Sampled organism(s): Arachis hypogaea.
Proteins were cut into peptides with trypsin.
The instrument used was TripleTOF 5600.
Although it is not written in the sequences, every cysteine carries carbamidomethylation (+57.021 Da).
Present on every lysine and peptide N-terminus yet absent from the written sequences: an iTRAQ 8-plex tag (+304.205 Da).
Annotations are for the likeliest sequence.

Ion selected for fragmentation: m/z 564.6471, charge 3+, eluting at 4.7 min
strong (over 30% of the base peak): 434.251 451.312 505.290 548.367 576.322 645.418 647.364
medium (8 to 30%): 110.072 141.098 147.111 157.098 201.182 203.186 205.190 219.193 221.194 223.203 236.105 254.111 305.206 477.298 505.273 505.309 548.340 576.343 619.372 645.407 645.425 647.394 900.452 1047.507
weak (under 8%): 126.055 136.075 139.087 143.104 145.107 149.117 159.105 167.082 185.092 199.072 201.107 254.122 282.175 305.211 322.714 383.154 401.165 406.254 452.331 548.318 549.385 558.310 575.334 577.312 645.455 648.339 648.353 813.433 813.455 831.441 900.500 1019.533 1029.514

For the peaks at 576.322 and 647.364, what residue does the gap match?
The two peaks differ by 71.042; this matches alanine (A), residue mass 71.037.

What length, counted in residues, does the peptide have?
It has 11 residues.

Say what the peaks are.
mz,ion
451.312,y_1 +K
548.367,y_2 +P
645.425,y_3 +P
434.251,b_1 +E
505.290,b_2 +A
576.322,b_3 +A
647.364,b_4 +A
831.441,b_6 +PS
1047.507,b_8 +SE
558.310,b_3-H2O
813.433,b_6-H2O
900.452,b_7-H2O
1029.514,b_8-H2O
406.254,a_1
477.298,a_2
548.340,a_3
185.092,PS internal
401.165,PSSE internal
305.211,intact tag

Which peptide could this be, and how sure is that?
{"EAAAPSSEPPK": 0.99}

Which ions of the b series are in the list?
b1, b2, b3, b4, b6 and b8.

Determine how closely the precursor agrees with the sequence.
The mass error is -9.2 ppm, as the calculated m/z is 564.6523.

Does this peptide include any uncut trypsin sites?
Count: 0.